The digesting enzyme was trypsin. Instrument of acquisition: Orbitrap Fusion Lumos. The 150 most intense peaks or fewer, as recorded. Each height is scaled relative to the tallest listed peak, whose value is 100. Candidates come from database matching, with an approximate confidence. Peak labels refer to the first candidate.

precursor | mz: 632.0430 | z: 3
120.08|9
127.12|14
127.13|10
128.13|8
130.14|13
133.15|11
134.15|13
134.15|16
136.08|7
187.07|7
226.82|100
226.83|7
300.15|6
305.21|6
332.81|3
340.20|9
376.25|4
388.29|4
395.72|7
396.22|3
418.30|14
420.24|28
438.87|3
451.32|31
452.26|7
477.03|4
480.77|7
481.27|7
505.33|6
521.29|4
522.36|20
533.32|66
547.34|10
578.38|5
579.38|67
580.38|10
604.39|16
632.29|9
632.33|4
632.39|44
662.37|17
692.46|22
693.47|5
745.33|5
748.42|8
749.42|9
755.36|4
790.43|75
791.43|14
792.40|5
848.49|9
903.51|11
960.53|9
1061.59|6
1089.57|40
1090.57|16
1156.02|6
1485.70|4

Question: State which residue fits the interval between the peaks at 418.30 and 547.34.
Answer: Between the peaks lies a gap of 129.04, matching glutamate (E), for which the residue mass is 129.04.

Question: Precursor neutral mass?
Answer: The value is 1893.107 Da, the product of (m/z − 1.00728) and 3.

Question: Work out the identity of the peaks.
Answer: reporter 127.12, reporter 127.13, reporter 128.13, reporter 130.14, reporter 133.15, reporter 134.15, reporter 134.15, internal GE 187.07, internal IGE 300.15, intact tag 305.21, b1 418.30, y1 451.32, y2-NH3 505.33, y2 522.36, b2 547.34, y3 579.38, y3 isotope 580.38, b3 662.37, y4 692.46, y4 isotope 693.47, b4 790.43, b4 isotope 791.43, b5 903.51, b6 960.53, a7 1061.59, b7 1089.57, b7 isotope 1090.57

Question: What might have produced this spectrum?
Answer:
- (tmtpro)-IEDQIGEILGAK(tmtpro) 0.99

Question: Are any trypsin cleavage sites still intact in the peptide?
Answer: Missed sites: 0.

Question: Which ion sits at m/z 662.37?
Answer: m/z 662.37 is labelled b3, which refers to the first 3 residues (IED), charge 1+.

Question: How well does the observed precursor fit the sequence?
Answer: Error +0.2 ppm vs. calculated m/z 632.0429.